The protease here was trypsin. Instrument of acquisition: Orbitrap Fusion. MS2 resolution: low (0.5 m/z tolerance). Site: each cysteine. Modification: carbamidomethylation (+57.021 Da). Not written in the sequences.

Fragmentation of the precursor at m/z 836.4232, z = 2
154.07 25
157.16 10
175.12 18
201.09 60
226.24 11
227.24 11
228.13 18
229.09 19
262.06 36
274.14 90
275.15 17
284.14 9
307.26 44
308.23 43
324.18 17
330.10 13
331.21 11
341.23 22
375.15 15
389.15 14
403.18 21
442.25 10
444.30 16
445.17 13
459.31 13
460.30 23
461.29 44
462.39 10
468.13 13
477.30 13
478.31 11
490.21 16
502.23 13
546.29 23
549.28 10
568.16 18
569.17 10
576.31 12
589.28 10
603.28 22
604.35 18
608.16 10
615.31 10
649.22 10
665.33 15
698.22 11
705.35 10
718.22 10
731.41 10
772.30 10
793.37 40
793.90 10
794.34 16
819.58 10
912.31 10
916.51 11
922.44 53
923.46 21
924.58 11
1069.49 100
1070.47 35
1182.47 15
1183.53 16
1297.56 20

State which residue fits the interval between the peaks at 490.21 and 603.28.
Subtraction gives 113.07, which matches the residue mass of leucine or isoleucine (L/I) (113.08).

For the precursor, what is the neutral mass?
It is 1670.832 Da, since (m/z − 1.00728) × 2 gives that value.

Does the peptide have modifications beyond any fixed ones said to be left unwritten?
None.

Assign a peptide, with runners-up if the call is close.
DIFNLFEQYIDVR, high

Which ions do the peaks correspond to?
157.16 y1-H2O, 175.12 y1, 201.09 a2, 229.09 b2, 274.14 y2, 389.15 y3, 490.21 b4, 502.23 y4, 603.28 b5, 665.33 y5, 793.37 y6, 922.44 y7, 923.46 y7 isotope, 1069.49 y8, 1070.47 y8 isotope, 1182.47 y9

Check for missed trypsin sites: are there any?
No missed cleavages.